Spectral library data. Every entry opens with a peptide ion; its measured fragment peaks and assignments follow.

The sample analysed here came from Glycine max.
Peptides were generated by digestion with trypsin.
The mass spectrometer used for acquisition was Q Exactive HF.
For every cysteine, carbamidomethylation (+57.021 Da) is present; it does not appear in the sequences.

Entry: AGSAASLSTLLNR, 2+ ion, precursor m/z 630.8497
87.06	151 [immonium N]
88.04	204
101.07	395 [a2]
102.06	150
104.05	204
110.07	340
120.08	601
127.09	173
129.07	145 [b2]
129.10	889
130.07	137
130.09	275
136.08	835
141.10	148
143.08	131
143.12	149
147.11	459
155.12	245
157.13	525
158.10	221
159.08	263
159.09	421
171.08	182
171.15	188
173.13	410
175.12	493 [y1]
183.11	212
183.15	999
185.13	384
187.11	159
198.09	492 [b3-H2O]
199.18	130
200.14	642
201.12	284
203.12	479
211.14	620
212.10	148
216.10	358 [b3]
228.13	206
231.12	178
235.14	126
241.13	149
244.17	128
269.12	316 [b4-H2O]
287.14	207 [b4]
289.16	131 [y2]
307.14	136
312.17	157
462.26	167
514.79	160 [y10-NH3++]
591.31	137
616.38	213 [y5]
703.41	821 [y6]
705.35	299
753.41	142
816.49	385 [y7]
818.44	690
886.46	142
903.53	808 [y8]
931.51	143
974.57	523 [y9]
975.55	193
977.48	139
1028.57	384 [y10-NH3]
ID confidence: high

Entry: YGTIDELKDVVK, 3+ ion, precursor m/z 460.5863
101.07	19
102.06	53 [immonium E]
110.07	71
119.05	99
120.08	135
129.10	260 [y1-H2O]
130.07	19
130.09	158 [y1-NH3]
131.08	28 [int(GT-CO)]
136.08	999 [immonium Y]
143.12	112
147.04	84
147.11	226 [y1]
148.08	27
157.10	20
158.09	12
159.08	45 [int(GT)]
159.09	66
171.11	38
175.12	53
183.11	54
185.16	18
187.14	125 [int(TI-CO)]
193.10	44 [a2]
197.13	27 [int(TI-H2O)]
199.18	116
201.12	40 [int(ID-CO)]
207.11	19
215.14	42 [int(TI)]
221.09	54 [b2]
226.15	35
227.18	43
229.12	39 [int(ID)]
244.17	25
245.08	27 [int(DE)]
246.18	48 [y2]
248.16	19
254.15	39
288.20	26
333.19	72
345.25	23 [y3]
358.16	20 [int(IDE)]
432.25	58
442.27	28 [y4-H2O]
444.30	24
448.22	19
473.26	30 [y8++]
479.26	26
529.81	20 [y9++]
564.35	24
588.37	44 [y5]
599.84	25 [y11-H2O++]
601.28	21
602.36	18
608.84	40 [y11++]
693.39	118
700.35	25
701.45	30 [y6]
749.41	20
806.47	25
830.49	27 [y7]
872.43	19
945.52	98 [y8]
1058.60	19 [y9]
ID confidence: high

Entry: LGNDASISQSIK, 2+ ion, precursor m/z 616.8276
86.10	999 [immonium L/I]
87.06	170 [immonium N]
101.07	104 [immonium Q]
102.06	105
104.05	118
110.07	174
120.08	100
128.11	52
129.07	165
129.10	229 [y1-H2O]
130.09	132 [y1-NH3]
136.08	64
143.12	84 [a2]
147.11	229 [y1]
159.08	42 [int(AS)]
171.11	205 [b2]
172.07	78 [int(GN)]
173.13	106 [int(SI-CO)]
175.12	51
183.11	73 [int(SI-H2O)]
185.16	90
191.12	60
195.09	89
201.12	130 [int(SI)]
202.08	62 [int(ND-CO)]
212.10	115
213.16	49
216.10	61 [int(SQ)]
230.08	109 [int(ND)]
240.10	129
246.18	47
260.20	46 [y2]
261.16	48
274.10	45 [int(DAS)]
285.12	48
285.16	89 [b3]
286.10	52
287.10	94 [int(GND)]
311.17	55
313.11	70
341.11	69
347.23	141 [y3]
355.16	54
358.15	44
358.21	156
398.20	51
400.18	94 [b4]
426.20	66
475.29	50 [y4]
562.32	277 [y5]
598.34	85
602.28	66
675.40	163 [y6]
762.43	377 [y7]
784.34	43
791.41	44
814.42	61
833.47	204 [y8]
948.50	98 [y9]
949.49	52
1021.50	51
1062.53	44 [y10]
1119.57	176 [y11]
1120.55	47
ID confidence: high

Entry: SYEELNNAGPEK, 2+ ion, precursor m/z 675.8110
102.06	32 [immonium E]
110.07	29
120.08	23
127.09	25
129.10	91 [y1-H2O]
130.09	35 [y1-NH3]
136.08	235 [immonium Y]
147.11	108 [y1]
175.12	26
178.09	85
187.14	80
195.09	27
201.12	40
223.11	999 [a2]
227.10	35 [int(PE)]
251.10	234 [b2]
258.15	40 [y2-H2O]
259.09	51 [int(EE)]
272.12	34
332.20	39
373.21	96 [y3]
380.15	32 [b3]
430.23	191 [y4]
501.26	52 [y5]
615.31	50 [y6]
721.38	31
729.34	103 [y7]
842.43	120 [y8]
971.47	115 [y9]
1100.49	107
1101.52	45
ID confidence: high